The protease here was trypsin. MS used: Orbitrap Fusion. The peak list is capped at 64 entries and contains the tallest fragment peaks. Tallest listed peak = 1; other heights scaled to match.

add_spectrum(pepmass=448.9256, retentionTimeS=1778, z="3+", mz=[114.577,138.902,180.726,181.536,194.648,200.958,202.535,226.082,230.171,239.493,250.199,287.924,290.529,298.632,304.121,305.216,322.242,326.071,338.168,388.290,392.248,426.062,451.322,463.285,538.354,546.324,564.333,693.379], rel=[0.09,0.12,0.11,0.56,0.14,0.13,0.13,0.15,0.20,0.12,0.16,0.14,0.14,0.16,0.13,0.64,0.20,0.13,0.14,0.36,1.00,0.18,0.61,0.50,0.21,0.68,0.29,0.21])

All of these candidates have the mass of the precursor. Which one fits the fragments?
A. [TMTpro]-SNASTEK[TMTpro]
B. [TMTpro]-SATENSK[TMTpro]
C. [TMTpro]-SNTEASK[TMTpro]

The answer is B. Matched b and y ions by option: 2 for A, 6 for B and 3 for C.

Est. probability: 99%
Ions assigned: b1 392.25 | b3-H2O 546.32 | tag ion 305.22 | y1 451.32 | b2 463.29 | b3 564.33 | b4 693.38 | y2 538.35